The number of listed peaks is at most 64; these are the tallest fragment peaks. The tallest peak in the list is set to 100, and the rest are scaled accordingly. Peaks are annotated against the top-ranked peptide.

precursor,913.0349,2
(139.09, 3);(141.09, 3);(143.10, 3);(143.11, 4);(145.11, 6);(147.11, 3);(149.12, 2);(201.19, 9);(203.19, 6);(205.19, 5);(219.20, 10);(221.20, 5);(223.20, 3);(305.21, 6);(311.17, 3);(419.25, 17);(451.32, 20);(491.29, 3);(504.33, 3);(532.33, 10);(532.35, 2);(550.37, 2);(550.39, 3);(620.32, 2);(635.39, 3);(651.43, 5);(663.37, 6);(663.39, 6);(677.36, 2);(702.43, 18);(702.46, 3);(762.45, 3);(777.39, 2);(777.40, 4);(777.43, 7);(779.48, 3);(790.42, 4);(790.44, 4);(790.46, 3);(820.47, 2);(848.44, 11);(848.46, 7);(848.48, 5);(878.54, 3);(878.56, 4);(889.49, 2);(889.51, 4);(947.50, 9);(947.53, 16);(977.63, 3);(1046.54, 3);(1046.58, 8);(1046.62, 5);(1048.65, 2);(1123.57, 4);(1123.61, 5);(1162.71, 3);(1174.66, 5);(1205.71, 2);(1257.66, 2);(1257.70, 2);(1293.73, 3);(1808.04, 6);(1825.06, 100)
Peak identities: 305.21 intact tag; 419.25 b1; 451.32 y1; 532.33 b2; 550.39 y2; 635.39 a3; 651.43 y3; 663.39 b3; 777.43 b4; 779.48 y4; 848.46 b5; 878.56 y5; 947.53 b6; 977.63 y6; 1046.58 b7; 1048.65 y7; 1162.71 y8; 1174.66 b8; 1257.70 b9-H2O; 1293.73 y9; 1825.06 p
Peptide call: (+304.21)-NLMNAVVQTVK(+304.21) [99%]
Modifications: an iTRAQ 8-plex tag on the N-terminus and an iTRAQ 8-plex tag on K11 | Elemental formula: C66[13C]14H141N21[15N]2O22S | Theoretical neutral mass: 1824.0753 Da | Precursor mass error: -11.0 ppm | Explained intensity: 55% | Neutral mass: 1824.055 Da | Order not shown by the fragments: none

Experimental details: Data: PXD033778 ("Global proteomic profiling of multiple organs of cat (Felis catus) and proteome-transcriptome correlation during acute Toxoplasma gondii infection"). The biological source of the sample is Felis catus. Experimental condition: time: 7 days post-infection. Digested with trypsin. Mass spectrometer: TripleTOF 5600.